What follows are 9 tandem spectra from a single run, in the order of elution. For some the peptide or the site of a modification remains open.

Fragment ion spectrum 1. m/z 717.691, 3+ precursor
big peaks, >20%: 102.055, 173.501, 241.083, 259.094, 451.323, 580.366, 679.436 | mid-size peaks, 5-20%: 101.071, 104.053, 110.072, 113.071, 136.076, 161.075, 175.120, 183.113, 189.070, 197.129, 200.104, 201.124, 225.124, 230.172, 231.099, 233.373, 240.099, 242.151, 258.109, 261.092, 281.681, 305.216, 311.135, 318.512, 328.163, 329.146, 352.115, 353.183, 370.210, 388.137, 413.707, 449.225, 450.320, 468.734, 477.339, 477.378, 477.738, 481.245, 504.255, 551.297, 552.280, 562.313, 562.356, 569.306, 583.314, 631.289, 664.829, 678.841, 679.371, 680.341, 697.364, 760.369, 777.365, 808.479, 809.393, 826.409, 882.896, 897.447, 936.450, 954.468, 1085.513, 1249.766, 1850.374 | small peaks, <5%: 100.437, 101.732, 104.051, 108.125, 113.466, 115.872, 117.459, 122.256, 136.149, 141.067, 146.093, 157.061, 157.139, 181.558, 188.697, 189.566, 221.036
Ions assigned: [(451.323, "y1 +K(tmtpro)"), (580.366, "y2 +E"), (679.436, "y3 +V"), (808.479, "y4 +E"), (242.151, "b2 +QL"), (370.210, "b3 +Q"), (569.306, "b5 +QA"), (697.364, "b6 +Q"), (826.409, "b7 +E"), (897.447, "b8 +A"), (954.468, "b9 +G"), (1085.513, "b10 +M"), (562.356, "y2-H2O"), (281.681, "y2-H2O^2"), (225.124, "b2-NH3"), (353.183, "b3-NH3"), (481.245, "b4-NH3"), (551.297, "b5-H2O"), (552.280, "b5-NH3"), (680.341, "b6-NH3"), (936.450, "b9-H2O"), (101.071, "a1"), (161.075, "int(GM-CO)"), (189.070, "int(GM)"), (200.104, "int(QA)"), (231.099, "int(EE-CO)"), (240.099, "int(QE-H2O)"), (241.083, "int(EE-H2O)"), (258.109, "int(QE)"), (259.094, "int(EE)"), (261.092, "int(ME)"), (311.135, "int(AQE-H2O)"), (328.163, "int(QQA)"), (329.146, "int(AQE)"), (388.137, "int(EEE)"), (102.055, "imm. E"), (104.053, "imm. M"), (305.216, "whole tag")]
Proposed peptides:
1. QLQQAQEAGMEEEVEK(tmtpro) (prob. 99%)
Mods: a TMTpro tag on K16; Calculated mass: 2150.0486 Da; Cleavages seen: 12 of 15

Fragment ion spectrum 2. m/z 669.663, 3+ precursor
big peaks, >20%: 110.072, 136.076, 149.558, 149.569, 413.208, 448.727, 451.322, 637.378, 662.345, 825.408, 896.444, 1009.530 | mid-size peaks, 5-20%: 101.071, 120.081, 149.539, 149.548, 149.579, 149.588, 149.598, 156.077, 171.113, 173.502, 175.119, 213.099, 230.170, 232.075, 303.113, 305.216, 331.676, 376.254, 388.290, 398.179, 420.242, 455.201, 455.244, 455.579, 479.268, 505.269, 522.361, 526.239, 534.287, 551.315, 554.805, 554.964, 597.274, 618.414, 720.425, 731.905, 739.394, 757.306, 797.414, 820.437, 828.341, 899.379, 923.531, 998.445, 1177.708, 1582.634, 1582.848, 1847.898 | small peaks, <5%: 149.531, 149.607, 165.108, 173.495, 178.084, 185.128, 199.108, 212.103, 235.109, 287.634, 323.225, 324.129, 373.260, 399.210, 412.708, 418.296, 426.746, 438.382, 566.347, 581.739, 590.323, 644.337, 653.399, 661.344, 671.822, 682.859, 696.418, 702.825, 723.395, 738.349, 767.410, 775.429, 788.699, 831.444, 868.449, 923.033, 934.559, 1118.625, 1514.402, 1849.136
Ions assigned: [(156.077, "y1 +H"), (213.099, "y2 +G"), (398.179, "y4 +GQ"), (455.201, "y5 +G"), (526.239, "y6 +A"), (597.274, "y7 +A"), (757.306, "y8 +C(cam)"), (828.341, "y9 +A"), (899.379, "y10 +A"), (998.445, "y11 +V"), (420.242, "b1 +(tmtpro)-D"), (534.287, "b3 +GG"), (662.345, "b4 +Q"), (825.408, "b5 +Y"), (896.444, "b6 +A"), (1009.530, "b7 +L"), (324.129, "y3-NH3"), (644.337, "b4-H2O"), (797.414, "a5"), (868.449, "a6"), (171.113, "int(VA)"), (185.128, "int(AL)"), (232.075, "int(AC(cam))"), (235.109, "int(YA)"), (303.113, "int(AAC(cam))"), (101.071, "imm. Q"), (110.072, "imm. H"), (136.076, "imm. Y"), (305.216, "whole tag")]
Proposed peptides:
1. (tmtpro)-DGGQYALVAAC(cam)AAGGQGH (prob. 99%)
Mods: a TMTpro tag on the N-terminus and carbamidomethylation on C11; Calculated mass: 2005.9601 Da; Cleavages seen: 15 of 17

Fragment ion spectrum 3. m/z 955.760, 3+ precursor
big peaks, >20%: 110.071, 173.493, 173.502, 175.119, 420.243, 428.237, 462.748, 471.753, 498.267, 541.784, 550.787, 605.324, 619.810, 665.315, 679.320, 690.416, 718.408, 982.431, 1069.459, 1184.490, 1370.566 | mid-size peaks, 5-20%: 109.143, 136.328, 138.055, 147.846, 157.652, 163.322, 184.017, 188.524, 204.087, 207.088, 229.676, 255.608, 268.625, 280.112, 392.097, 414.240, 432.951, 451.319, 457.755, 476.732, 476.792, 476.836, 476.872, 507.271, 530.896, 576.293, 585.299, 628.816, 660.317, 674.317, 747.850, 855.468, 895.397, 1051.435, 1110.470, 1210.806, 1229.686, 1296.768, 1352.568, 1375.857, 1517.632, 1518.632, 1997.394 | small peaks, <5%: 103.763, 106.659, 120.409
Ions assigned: [(175.119, "y1 +R"), (679.320, "y6"), (895.397, "y8 +TD"), (982.431, "y9 +S"), (1069.459, "y10 +S"), (1184.490, "y11 +D"), (1370.566, "y12 +W"), (1517.632, "y13 +F"), (420.243, "b1 +(tmtpro)-N(deam)"), (605.324, "b4 +GAG"), (718.408, "b5 +L"), (855.468, "b6 +H"), (428.237, "b6^2"), (471.753, "b7^2 +S"), (507.271, "b8^2 +A"), (550.787, "b9^2 +S"), (674.317, "b11^2 +SC(cam)"), (747.850, "b12^2 +F"), (1352.568, "y12-H2O"), (462.748, "b7-H2O^2"), (498.267, "b8-H2O^2"), (541.784, "b9-H2O^2"), (585.299, "b10-H2O^2"), (665.315, "b11-H2O^2"), (690.416, "a5"), (110.071, "imm. H"), (1518.632, "y13 iso1")]
Proposed peptides:
1. (tmtpro)-N(deam)GAGLHSASSC(cam)FWDSSTDGSC(cam)TVR via the M+1 peak (prob. 90%)
Mods: a TMTpro tag on the N-terminus, deamidation on N1, carbamidomethylation on C11 and carbamidomethylation on C21; Calculated mass: 2863.2462 Da; Cleavages seen: 15 of 23

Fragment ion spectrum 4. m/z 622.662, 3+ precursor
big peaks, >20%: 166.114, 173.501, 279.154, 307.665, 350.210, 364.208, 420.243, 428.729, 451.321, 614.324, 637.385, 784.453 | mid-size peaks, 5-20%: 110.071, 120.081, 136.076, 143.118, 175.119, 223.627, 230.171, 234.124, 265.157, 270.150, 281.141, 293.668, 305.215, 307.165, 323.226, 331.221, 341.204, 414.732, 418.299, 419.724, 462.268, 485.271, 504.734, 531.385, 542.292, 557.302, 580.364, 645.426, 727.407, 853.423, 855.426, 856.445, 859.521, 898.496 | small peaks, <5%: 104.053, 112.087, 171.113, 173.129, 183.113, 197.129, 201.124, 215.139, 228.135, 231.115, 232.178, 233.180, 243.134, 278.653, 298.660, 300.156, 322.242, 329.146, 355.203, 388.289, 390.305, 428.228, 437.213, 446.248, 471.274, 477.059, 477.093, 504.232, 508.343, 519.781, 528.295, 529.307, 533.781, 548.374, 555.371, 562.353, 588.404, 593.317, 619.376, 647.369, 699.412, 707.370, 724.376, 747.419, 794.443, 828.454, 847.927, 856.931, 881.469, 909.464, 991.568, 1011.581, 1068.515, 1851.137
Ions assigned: [(175.119, "y1 +R"), (331.221, "y2 +R"), (166.114, "y2^2"), (446.248, "y3 +D"), (223.627, "y3^2"), (281.141, "y4^2 +D"), (504.232, "y8^2"), (418.299, "b1 +(tmtpro)-L"), (531.385, "b2 +I"), (588.404, "b3 +G"), (645.426, "b4 +G"), (859.521, "b6 +VD"), (390.305, "a1"), (104.053, "imm. M"), (112.087, "imm. R-NH3"), (305.215, "whole tag")]
Proposed peptides:
1. (tmtpro)-LIGGVDMVTDDDRR (prob. 90%)
Mods: a TMTpro tag on the N-terminus; Calculated mass: 1864.9638 Da; Cleavages seen: 9 of 13

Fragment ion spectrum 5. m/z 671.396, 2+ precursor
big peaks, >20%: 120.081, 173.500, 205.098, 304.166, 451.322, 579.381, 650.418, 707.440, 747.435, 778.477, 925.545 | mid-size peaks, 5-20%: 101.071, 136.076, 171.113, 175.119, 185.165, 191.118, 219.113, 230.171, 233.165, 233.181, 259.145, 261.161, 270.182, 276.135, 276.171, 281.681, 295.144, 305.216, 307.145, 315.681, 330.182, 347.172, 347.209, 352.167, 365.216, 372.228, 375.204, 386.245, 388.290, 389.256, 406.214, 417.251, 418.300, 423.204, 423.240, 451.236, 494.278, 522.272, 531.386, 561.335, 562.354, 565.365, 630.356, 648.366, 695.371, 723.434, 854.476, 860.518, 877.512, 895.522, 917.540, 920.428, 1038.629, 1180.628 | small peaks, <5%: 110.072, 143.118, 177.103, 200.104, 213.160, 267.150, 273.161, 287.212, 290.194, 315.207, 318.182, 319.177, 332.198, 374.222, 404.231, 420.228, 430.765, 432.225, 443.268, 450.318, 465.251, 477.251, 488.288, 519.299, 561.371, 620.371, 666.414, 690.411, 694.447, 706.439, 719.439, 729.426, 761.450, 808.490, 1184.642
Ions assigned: [(451.322, "y1 +K(tmtpro)"), (579.381, "y2 +Q"), (650.418, "y3 +A"), (707.440, "y4 +G"), (778.477, "y5 +A"), (925.545, "y6 +F"), (1038.629, "y7 +I"), (205.098, "b2 +FG"), (304.166, "b3 +V"), (417.251, "b4 +I"), (561.371, "y2-H2O"), (562.354, "y2-NH3"), (690.411, "y4-NH3"), (761.450, "y5-NH3"), (177.103, "a2"), (276.171, "a3"), (389.256, "a4"), (185.165, "int(VI-CO)"), (191.118, "int(FA-CO)"), (200.104, "int(AQ)"), (213.160, "int(VI)"), (219.113, "int(FA)"), (233.165, "int(IF-CO)"), (261.161, "int(IF)"), (270.182, "int(GVI)"), (276.135, "int(FAG)"), (332.198, "int(IFA)"), (347.172, "int(FAGA)"), (101.071, "imm. Q"), (120.081, "imm. F"), (305.216, "whole tag")]
Proposed peptides:
1. FGVIFAGAQK(tmtpro) (prob. 99%)
Mods: a TMTpro tag on K10; Calculated mass: 1340.7777 Da; Cleavages seen: 8 of 9

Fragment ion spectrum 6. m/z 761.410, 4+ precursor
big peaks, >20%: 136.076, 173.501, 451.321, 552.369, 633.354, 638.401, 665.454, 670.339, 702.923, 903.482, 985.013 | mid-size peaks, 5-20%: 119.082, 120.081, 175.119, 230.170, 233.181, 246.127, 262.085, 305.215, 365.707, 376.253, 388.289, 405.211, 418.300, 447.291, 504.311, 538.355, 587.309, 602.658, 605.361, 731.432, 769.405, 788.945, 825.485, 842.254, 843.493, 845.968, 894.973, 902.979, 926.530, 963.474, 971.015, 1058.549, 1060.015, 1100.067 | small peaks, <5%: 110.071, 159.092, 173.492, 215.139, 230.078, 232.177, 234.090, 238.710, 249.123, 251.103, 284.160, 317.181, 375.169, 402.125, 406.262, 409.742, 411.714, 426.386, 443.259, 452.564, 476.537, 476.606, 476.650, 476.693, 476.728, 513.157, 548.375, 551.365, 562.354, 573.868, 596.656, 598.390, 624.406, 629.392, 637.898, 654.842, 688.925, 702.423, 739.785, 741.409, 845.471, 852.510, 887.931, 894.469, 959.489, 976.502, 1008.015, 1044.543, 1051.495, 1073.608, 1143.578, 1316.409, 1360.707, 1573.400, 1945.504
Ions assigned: [(451.321, "y1 +K(tmtpro)"), (552.369, "y2 +T"), (665.454, "y3 +I"), (825.485, "y4 +C(cam)"), (926.530, "y5 +T"), (1073.608, "y6 +F"), (1100.067, "y13^2"), (376.253, "b1 +(tmtpro)-A"), (447.291, "b2 +A"), (504.311, "b3 +G"), (633.354, "b4 +E"), (843.493, "b6 +PI"), (638.401, "b7^2 +K(tmtpro)"), (702.923, "b8^2 +E"), (731.432, "b9^2 +G"), (788.945, "b10^2 +D"), (845.968, "b11^2 +N"), (903.482, "b12^2 +D"), (985.013, "b13^2 +Y"), (1058.549, "b14^2 +F"), (629.392, "b7-H2O^2"), (894.469, "b12-H2O^2"), (894.973, "b12-NH3^2"), (976.502, "b13-NH3^2"), (605.361, "a4"), (215.139, "int(IT)"), (230.078, "int(DN)"), (234.090, "int(TC(cam)-CO)"), (249.123, "int(FT)"), (262.085, "int(TC(cam))"), (375.169, "int(TC(cam)I)"), (402.125, "int(GDND)"), (562.354, "int(K(tmtpro)E)"), (120.081, "imm. F"), (136.076, "imm. Y"), (305.215, "whole tag")]
Proposed peptides:
1. (tmtpro)-AAGEPIK(tmtpro)EGDNDYFTC(cam)ITK(tmtpro) via the M+1 peak (prob. 99%)
Mods: a TMTpro tag on the N-terminus, a TMTpro tag on K7, carbamidomethylation on C16 and a TMTpro tag on K19; Calculated mass: 3040.5997 Da; Cleavages seen: 17 of 18

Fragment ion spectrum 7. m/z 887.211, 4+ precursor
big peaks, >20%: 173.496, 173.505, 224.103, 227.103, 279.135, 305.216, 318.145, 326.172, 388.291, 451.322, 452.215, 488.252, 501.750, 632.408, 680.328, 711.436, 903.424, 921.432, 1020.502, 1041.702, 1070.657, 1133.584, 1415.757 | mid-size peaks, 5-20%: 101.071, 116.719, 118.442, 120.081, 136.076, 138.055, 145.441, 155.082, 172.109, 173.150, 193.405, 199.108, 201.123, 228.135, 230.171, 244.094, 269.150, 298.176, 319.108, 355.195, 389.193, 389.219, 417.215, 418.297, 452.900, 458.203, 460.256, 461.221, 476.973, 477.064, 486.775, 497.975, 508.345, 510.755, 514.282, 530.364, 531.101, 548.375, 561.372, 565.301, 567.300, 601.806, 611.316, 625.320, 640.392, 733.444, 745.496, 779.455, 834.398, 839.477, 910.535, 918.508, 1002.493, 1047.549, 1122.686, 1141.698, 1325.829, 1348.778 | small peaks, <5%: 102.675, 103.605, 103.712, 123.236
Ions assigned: [(279.135, "y2 +PY"), (711.436, "y3 +K(tmtpro)"), (910.535, "y5 +AQ"), (1122.686, "y7 +VL"), (1348.778, "y9 +PE"), (918.508, "y14^2"), (565.301, "b2 +(tmtpro)-ME"), (680.328, "b3 +D"), (834.398, "b5 +PG"), (921.432, "b6 +S"), (1020.502, "b7 +V"), (1133.584, "b8 +L"), (903.424, "b6-H2O"), (1002.493, "b7-H2O"), (318.145, "int(PGY)"), (319.108, "int(C(cam)GT)"), (326.172, "int(PEV)"), (417.215, "int(PGYV)"), (488.252, "int(PGYVA)"), (632.408, "int(AQK(tmtpro))"), (101.071, "imm. Q"), (136.076, "imm. Y"), (305.216, "whole tag")]
Proposed peptides:
1. (tmtpro)-MEDPGSVLSTAC(cam)GTPGYVAPEVLAQK(tmtpro)PY (prob. 90%)
Mods: a TMTpro tag on the N-terminus, carbamidomethylation on C12 and a TMTpro tag on K26; Calculated mass: 3544.8079 Da; Cleavages seen: 12 of 27

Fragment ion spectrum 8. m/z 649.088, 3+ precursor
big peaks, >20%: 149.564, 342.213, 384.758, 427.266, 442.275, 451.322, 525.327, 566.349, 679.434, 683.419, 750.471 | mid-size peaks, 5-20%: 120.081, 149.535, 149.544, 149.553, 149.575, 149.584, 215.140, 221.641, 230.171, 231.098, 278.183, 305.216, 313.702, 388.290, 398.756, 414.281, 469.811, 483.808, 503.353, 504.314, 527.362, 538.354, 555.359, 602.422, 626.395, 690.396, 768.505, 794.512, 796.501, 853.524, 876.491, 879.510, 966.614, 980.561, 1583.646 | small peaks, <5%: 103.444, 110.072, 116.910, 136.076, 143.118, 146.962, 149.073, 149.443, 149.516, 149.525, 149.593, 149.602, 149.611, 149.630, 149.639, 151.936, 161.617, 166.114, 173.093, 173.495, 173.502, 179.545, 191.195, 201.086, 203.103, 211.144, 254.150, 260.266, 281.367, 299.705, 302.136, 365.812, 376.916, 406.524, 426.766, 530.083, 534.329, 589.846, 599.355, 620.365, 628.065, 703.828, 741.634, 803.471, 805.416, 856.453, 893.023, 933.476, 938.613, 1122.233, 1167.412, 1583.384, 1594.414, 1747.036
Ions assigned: [(451.322, "y1 +K(tmtpro)"), (555.359, "b2 +(tmtpro)-LH"), (278.183, "b2^2"), (683.419, "b3 +Q"), (342.213, "b3^2"), (796.501, "b4 +L"), (398.756, "b4^2"), (538.354, "b7-H2O^2"), (527.362, "a2"), (768.505, "a4"), (110.072, "imm. H"), (305.216, "whole tag")]
Proposed peptides:
1. (tmtpro)-LHQLLALTLWK(tmtpro) via the M+1 peak (prob. 65%)
2. another sequence or form (prob. 35%)

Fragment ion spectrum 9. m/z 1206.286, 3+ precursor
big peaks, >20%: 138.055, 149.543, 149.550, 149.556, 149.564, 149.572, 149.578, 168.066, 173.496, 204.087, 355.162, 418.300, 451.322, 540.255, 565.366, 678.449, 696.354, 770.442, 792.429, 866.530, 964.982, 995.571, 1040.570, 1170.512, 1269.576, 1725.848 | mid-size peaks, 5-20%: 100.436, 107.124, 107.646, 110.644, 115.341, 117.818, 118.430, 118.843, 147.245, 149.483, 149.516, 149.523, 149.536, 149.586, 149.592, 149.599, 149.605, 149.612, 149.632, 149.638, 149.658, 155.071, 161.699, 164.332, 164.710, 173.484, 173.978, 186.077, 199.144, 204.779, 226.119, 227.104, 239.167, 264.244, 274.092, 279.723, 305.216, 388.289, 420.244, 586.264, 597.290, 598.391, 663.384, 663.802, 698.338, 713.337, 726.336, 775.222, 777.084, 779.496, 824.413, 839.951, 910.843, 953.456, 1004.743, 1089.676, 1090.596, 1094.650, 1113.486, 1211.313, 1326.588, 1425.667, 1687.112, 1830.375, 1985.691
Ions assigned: [(451.322, "y1 +K(tmtpro)"), (565.366, "y2 +N"), (678.449, "y3 +I"), (779.496, "y4 +T"), (866.530, "y5 +S"), (995.571, "y6 +E"), (1094.650, "y7 +V"), (420.244, "b1 +(tmtpro)-D"), (696.354, "b3 +FE"), (824.413, "b4 +Q"), (953.456, "b5 +E"), (1113.486, "b6 +C(cam)"), (1170.512, "b7 +G"), (1269.576, "b8 +V"), (1326.588, "b9 +G"), (1425.667, "b10 +V"), (355.162, "int(PEQ)"), (597.290, "int(PEQIE)"), (726.336, "int(PEQIEE)"), (305.216, "whole tag")]
Proposed peptides:
1. (tmtpro)-DFEQEC(cam)GVGVVVTPEQIEEAVESTINK(tmtpro) via the M+2 peak (prob. 95%)
Mods: a TMTpro tag on the N-terminus, carbamidomethylation on C6 and a TMTpro tag on K27; Calculated mass: 3613.8319 Da; Cleavages seen: 16 of 26

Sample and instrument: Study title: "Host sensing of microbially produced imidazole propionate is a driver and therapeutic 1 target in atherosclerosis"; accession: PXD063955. The sample derives from Mus musculus. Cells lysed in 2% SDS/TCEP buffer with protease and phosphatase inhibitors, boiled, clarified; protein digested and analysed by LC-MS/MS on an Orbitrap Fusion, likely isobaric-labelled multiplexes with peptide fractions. The enzyme used for digestion was trypsin. Note that the data were acquired on Orbitrap Fusion with HCD fragmentation.